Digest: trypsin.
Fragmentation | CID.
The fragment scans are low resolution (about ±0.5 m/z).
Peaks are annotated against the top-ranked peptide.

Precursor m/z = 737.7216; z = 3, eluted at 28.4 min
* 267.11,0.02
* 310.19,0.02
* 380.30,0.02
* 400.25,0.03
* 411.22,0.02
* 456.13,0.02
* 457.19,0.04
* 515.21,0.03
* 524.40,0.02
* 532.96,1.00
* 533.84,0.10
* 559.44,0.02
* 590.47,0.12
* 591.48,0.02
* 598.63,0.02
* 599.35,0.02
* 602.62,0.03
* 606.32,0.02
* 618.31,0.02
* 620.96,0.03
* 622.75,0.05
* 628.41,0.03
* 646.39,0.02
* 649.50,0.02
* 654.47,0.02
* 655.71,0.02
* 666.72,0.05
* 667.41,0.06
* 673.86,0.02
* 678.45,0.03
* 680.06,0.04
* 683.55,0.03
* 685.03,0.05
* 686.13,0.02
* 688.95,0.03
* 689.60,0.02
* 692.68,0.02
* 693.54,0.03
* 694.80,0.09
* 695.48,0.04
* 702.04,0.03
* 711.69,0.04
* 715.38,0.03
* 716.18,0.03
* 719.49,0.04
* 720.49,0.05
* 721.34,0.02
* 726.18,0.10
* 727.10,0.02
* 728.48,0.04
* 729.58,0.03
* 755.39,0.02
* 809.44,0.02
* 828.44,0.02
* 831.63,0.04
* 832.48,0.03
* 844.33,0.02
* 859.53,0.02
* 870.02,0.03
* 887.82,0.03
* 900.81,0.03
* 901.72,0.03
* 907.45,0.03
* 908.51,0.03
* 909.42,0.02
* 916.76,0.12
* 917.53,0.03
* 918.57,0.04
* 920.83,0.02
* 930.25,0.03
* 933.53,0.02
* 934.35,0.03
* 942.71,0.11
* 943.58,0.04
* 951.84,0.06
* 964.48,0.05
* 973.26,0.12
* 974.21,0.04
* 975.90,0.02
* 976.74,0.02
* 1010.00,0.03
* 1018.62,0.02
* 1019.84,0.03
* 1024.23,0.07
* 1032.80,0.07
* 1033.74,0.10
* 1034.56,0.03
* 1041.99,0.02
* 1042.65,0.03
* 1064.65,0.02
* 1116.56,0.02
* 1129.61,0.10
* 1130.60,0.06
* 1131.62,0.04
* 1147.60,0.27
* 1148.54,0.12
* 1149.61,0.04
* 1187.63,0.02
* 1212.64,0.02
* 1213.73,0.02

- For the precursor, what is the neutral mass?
  A neutral mass of 2210.143 Da follows from (m/z − 1.00728) × 3.

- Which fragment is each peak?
  310.19  y2 +YK
809.44  y7
1064.65  y9 +VR
532.96  y9(2+)
590.47  y10(2+) +D
726.18  y12(2+) +RD
831.63  y14(2+) +PN
916.76  y16(2+) +GL
973.26  y17(2+) +L
694.80  y18(3+) +H
1147.60  b10
1129.61  b10-H2O
942.71  b17-H2O(2+)
1130.60  b10-H2O isotope
1148.54  b10 isotope

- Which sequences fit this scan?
  EHLGLPNRDDVREGVITYK (confidence 0.99)

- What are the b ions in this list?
  b10.

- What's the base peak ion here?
  Ion: y9(2+). m/z: 532.96. Corresponds to the last 9 residues (VREGVITYK), charge 2+.